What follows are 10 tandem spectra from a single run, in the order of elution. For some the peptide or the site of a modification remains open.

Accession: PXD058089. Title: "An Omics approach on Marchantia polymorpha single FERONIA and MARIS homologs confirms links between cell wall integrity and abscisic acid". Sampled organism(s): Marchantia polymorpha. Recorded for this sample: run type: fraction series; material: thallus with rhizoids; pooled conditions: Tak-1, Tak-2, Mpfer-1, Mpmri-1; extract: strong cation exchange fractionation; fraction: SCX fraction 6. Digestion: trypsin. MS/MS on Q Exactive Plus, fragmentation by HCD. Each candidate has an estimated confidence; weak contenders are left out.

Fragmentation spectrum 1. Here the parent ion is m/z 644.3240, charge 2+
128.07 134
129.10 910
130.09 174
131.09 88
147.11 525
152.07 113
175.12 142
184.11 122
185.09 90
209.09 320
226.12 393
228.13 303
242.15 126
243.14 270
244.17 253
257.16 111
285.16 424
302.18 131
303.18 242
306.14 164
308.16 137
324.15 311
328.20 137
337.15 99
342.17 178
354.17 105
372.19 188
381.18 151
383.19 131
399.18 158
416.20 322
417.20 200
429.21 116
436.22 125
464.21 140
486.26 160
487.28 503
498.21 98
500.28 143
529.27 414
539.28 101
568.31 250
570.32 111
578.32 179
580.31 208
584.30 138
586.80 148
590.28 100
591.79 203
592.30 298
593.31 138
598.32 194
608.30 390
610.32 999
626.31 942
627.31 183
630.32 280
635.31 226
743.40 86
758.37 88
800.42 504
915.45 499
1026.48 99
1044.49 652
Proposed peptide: NKEDGLTPEQR via the M+1 peak
Estimated probability: 99%
Also possible: -
Bonds covered: 9 of 10
Precursor neutral mass: 1286.633 Da (M+1 peak)
Peak annotations: 175.12: y1 | 226.12: b2-NH3 | 243.14: b2 | 303.18: y2 | 354.17: b3-H2O | 372.19: b3 | 529.27: y4 | 586.80: y10 2+ | 630.32: y5 | 635.31: parent-NH3 2+ | 743.40: y6 | 758.37: b7 | 800.42: y7 | 915.45: y8 | 1026.48: y9-H2O | 1044.49: y9

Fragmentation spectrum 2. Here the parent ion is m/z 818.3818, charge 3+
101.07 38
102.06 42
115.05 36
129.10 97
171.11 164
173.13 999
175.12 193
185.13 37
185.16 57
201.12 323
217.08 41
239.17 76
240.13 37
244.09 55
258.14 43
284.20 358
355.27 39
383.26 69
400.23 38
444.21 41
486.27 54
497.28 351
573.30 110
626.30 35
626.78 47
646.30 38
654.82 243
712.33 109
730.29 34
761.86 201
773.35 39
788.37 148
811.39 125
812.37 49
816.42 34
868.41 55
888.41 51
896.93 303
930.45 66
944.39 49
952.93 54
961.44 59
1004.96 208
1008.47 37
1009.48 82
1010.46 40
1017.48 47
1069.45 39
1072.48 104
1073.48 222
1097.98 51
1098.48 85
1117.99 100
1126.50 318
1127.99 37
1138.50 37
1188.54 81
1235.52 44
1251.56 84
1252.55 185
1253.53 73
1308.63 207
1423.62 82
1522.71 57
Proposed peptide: TVGGESEGNVVDGPHSNGSVSPVDR via the M+1 peak
Estimated probability: 99%
Also possible: -
Bonds covered: 17 of 24
Precursor neutral mass: 2452.124 Da (M+1 peak)
Peak annotations: 102.06: immonium E | 115.05: int GG | 173.13: a2 | 175.12: y1 | 201.12: b2 | 217.08: int ES | 240.13: b3-H2O | 244.09: int GGE | 258.14: b3 | 444.21: b5 | 486.27: y4 | 573.30: y5 | 626.30: y12 2+ | 646.30: y13-NH3 2+ | 654.82: y13 2+ | 712.33: y14 2+ | 761.86: y15 2+ | 811.39: y16 2+ | 812.37: parent-NH3 3+ | 816.42: y8 | 868.41: y17 2+ | 888.41: y18-NH3 2+ | 896.93: y18 2+ | 930.45: y9 | 952.93: y19-NH3 2+ | 961.44: y19 2+ | 1004.96: y20 2+ | 1017.48: y10 | 1073.48: b23-NH3 2+ | 1097.98: y22 2+ | 1098.48: y22 2+ iso1 | 1117.99: y23-NH3 2+ | 1126.50: y23 2+ | 1308.63: y13 | 1423.62: y14 | 1522.71: y15

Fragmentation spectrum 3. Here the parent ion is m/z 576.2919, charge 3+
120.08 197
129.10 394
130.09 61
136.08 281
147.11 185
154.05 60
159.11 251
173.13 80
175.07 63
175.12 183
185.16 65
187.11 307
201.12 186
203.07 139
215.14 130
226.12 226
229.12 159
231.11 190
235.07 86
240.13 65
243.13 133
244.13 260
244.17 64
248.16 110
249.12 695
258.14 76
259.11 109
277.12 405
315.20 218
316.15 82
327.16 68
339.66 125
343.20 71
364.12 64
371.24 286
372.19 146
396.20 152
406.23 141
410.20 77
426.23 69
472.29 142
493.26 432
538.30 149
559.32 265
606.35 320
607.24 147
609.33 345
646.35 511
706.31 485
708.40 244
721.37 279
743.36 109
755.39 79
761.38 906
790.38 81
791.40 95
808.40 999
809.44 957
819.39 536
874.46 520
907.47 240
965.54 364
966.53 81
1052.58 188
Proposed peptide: SM(ox)EKDVLVSDISGTTK via the M+1 peak
Estimated probability: 99%
Also possible: -
Bonds covered: 12 of 15
Precursor neutral mass: 1725.854 Da (M+1 peak)
Peak annotations: 129.10: y1-H2O | 130.09: y1-NH3 | 147.11: y1 | 235.07: b2 | 240.13: int ISG-H2O | 248.16: y2 | 258.14: int ISG | 316.15: int SDI | 343.20: int KDV | 364.12: b3 | 406.23: y4 | 410.20: b7 2+ | 493.26: y5 | 606.35: y6 | 607.24: b5 | 706.31: b6 | 721.37: y7 | 755.39: b7-CH4SO | 790.38: b15 2+ | 808.40: y8 | 819.39: b7 | 907.47: y9

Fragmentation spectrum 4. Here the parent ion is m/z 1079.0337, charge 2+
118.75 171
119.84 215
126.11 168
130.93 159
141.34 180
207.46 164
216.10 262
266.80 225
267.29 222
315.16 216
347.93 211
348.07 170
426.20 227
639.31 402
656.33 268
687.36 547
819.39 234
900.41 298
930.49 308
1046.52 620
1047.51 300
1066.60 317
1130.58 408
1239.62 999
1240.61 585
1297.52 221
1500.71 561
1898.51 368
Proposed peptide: TNVQNVFNPPDGSVPDEAKK via the M+1 peak
Estimated probability: 90%
Also possible: -
Bonds covered: 6 of 19
Precursor neutral mass: 2156.053 Da (M+1 peak)
Peak annotations: 216.10: b2 | 315.16: b3 | 426.20: b4-NH3 | 639.31: b6-NH3 | 656.33: b6 | 687.36: y6 | 900.41: b8-NH3 | 930.49: y9 | 1239.62: y12 | 1500.71: y14

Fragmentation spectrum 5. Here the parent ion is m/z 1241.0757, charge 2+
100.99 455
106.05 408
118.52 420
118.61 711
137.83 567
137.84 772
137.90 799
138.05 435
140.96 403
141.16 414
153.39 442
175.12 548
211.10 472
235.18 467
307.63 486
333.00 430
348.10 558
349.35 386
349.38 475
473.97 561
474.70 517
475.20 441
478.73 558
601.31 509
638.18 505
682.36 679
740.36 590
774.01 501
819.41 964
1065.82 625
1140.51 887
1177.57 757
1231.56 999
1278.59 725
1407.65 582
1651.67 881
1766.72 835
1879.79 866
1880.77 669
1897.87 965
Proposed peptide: TVSELALDEDETKDDTTWQQR via the M+1 peak
Estimated probability: 90%
Also possible: -
Bonds covered: 8 of 20
Precursor neutral mass: 2480.137 Da (M+1 peak)
Peak annotations: 175.12: y1 | 601.31: b6 | 819.41: y6 | 1140.51: y19 2+ | 1177.57: y9 | 1231.56: parent-H2O 2+ | 1278.59: y10 | 1407.65: y11 | 1766.72: y14 | 1879.79: y15

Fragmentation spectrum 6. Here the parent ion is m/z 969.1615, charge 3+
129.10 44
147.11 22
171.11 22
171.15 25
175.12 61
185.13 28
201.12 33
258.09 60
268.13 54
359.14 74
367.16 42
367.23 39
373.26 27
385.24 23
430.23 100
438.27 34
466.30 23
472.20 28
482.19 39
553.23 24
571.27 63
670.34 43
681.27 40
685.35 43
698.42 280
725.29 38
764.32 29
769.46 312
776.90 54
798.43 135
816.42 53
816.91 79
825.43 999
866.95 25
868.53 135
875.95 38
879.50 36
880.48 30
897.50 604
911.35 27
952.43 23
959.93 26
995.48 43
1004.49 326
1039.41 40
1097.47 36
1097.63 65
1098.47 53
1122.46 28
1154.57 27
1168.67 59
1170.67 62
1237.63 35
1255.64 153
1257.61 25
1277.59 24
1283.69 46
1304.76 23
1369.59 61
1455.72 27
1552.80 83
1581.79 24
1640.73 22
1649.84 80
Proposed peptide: VKVDQDLVPC(cam)TPPGDDAQTVAPVEVVR via the M+1 peak
Estimated probability: 99%
Also possible: -
Bonds covered: 14 of 26
Precursor neutral mass: 2904.463 Da (M+1 peak)
Peak annotations: 171.11: int VA | 175.12: y1 | 201.12: int TV | 258.09: int PC(cam) | 359.14: int PC(cam)T | 367.16: int PPGD | 367.23: int VAPV | 373.26: y3 | 472.20: int DQDL | 482.19: int PPGDD | 553.23: int PPGDDA | 685.35: b6 | 698.42: y6 | 769.46: y7 | 776.90: y15 2+ | 798.43: b7 | 816.42: y16-H2O 2+ | 816.91: y16-NH3 2+ | 825.43: y16 2+ | 866.95: y17-H2O 2+ | 868.53: y8 | 875.95: y17 2+ | 879.50: b8-H2O | 880.48: b8-NH3 | 897.50: b8 | 995.48: y19-H2O 2+ | 1004.49: y19 2+ | 1097.63: y10 | 1168.67: y11 | 1255.64: b11 | 1257.61: b24-H2O 2+ | 1283.69: y12 | 1552.80: y15 | 1649.84: y16

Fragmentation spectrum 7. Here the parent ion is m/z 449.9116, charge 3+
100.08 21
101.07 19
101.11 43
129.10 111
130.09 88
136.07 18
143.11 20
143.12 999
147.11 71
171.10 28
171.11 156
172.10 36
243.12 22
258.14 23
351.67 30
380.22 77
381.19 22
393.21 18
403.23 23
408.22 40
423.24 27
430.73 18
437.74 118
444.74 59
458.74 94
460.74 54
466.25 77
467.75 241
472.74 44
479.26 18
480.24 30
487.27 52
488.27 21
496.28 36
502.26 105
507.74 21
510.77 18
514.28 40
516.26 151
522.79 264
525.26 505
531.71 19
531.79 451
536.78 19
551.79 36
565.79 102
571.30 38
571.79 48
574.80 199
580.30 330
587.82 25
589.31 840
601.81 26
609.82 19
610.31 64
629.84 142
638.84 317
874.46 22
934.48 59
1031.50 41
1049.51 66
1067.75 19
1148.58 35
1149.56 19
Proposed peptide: no confident match
Precursor neutral mass: 1346.713 Da

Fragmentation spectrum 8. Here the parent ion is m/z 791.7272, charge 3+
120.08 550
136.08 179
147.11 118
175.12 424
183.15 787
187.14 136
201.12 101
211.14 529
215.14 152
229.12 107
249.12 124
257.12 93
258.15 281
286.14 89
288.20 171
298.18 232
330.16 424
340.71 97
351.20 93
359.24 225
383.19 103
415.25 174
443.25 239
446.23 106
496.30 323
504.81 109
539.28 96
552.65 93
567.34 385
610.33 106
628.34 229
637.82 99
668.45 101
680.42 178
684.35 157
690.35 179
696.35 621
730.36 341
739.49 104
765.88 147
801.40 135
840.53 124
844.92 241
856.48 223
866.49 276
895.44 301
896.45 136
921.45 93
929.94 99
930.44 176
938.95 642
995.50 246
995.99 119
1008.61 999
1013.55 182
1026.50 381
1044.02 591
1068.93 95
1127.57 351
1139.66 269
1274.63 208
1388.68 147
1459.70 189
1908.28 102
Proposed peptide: N(deam)GIPLSTSAAANFTC(cam)GELAHALR via the M+1 peak
Estimated probability: 90%
Also possible: -
Bonds covered: 18 of 22
Precursor neutral mass: 2372.160 Da (M+1 peak)
Peak annotations: 120.08: immonium F | 175.12: y1 | 183.15: int IP-CO | 201.12: int LS | 211.14: int IP | 249.12: int FT | 257.12: int AAN | 258.15: a3 | 286.14: b3 | 288.20: y2 | 298.18: int PLS | 340.71: y6 2+ | 359.24: y3 | 383.19: b4 | 496.30: y4 | 567.34: y5 | 637.82: y11 2+ | 680.42: y6 | 684.35: b7 | 696.35: y20 3+ | 730.36: y13 2+ | 765.88: y14 2+ | 801.40: y15 2+ | 844.92: y16 2+ | 866.49: y8 | 895.44: y17 2+ | 929.94: y18-H2O 2+ | 930.44: y18-NH3 2+ | 938.95: y18 2+ | 995.50: y19 2+ | 1044.02: y20 2+ | 1127.57: y10 | 1274.63: y11 | 1388.68: y12 | 1459.70: y13

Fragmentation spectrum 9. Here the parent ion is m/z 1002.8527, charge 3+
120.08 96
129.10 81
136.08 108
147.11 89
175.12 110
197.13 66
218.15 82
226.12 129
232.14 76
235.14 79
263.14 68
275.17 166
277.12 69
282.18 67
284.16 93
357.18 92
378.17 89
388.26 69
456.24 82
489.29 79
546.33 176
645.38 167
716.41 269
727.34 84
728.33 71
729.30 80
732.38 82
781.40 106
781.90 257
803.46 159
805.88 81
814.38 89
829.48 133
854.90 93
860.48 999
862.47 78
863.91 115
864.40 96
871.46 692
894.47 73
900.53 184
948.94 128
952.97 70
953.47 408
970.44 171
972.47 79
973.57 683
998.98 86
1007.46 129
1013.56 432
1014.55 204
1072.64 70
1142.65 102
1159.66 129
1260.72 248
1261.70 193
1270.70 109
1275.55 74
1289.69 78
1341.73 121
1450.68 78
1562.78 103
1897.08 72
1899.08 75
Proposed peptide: VSLEDNSEEGKSPVSSVTSVLGSAVGTIGAK via the M+2 peak
Estimated probability: 90%
Also possible: -
Bonds covered: 10 of 30
Precursor neutral mass: 3005.536 Da (M+2 peak)
Peak annotations: 129.10: y1-H2O | 147.11: y1 | 218.15: y2 | 275.17: y3 | 282.18: b3-H2O | 284.16: int SPV | 388.26: y4 | 546.33: y6 | 727.34: b14-H2O 2+ | 803.46: y9 | 814.38: b16-H2O 2+ | 860.48: y10 | 863.91: b17-H2O 2+ | 864.40: b17-NH3 2+ | 973.57: y11 | 1072.64: y12 | 1142.65: y13-NH3 | 1260.72: y14

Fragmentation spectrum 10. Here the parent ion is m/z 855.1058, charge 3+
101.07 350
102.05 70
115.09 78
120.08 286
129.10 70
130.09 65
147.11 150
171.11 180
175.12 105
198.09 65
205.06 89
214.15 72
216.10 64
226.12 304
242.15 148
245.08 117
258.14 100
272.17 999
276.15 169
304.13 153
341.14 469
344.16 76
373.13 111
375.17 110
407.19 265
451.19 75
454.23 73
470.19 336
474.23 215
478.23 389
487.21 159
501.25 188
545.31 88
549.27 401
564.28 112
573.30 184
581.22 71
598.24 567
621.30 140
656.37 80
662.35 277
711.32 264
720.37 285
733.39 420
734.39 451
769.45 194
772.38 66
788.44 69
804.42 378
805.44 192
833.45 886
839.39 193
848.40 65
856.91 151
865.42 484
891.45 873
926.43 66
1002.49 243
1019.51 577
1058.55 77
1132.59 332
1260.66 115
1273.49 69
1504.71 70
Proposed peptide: VAVGM(ox)VFLPQDEQLQSAALAAMEK via the M+1 peak
Estimated probability: 99%
Also possible: -
Bonds covered: 17 of 23
Precursor neutral mass: 2562.296 Da (M+1 peak)
Peak annotations: 101.07: immonium Q | 102.05: immonium E | 120.08: immonium F | 129.10: y1-H2O | 130.09: y1-NH3 | 147.11: y1 | 171.11: b2 | 198.09: int QS-H2O | 205.06: int GM(ox) | 214.15: int QL-CO | 216.10: int QS | 226.12: int PQ | 242.15: int QL | 245.08: int DE | 258.14: y2-H2O | 276.15: y2 | 304.13: int VGM(ox) | 341.14: int PQD | 373.13: int QDE | 375.17: int AVGM(ox) | 407.19: y3 | 451.19: int GM(ox)VF | 454.23: int LPQD | 470.19: int PQDE | 474.23: b5 | 478.23: y4 | 501.25: y10-H2O 2+ | 545.31: a6 | 549.27: y5 | 573.30: b6 | 598.24: int PQDEQ | 656.37: b7-CH4SO | 662.35: y6 | 711.32: int PQDEQL | 720.37: b7 | 733.39: y7 | 734.39: y7 iso1 | 769.45: b8-CH4SO | 804.42: y8 | 833.45: b8 | 856.91: y16-NH3 2+ | 865.42: y16 2+ | 891.45: y9 | 1002.49: y10-NH3 | 1019.51: y10 | 1058.55: b10 | 1132.59: y11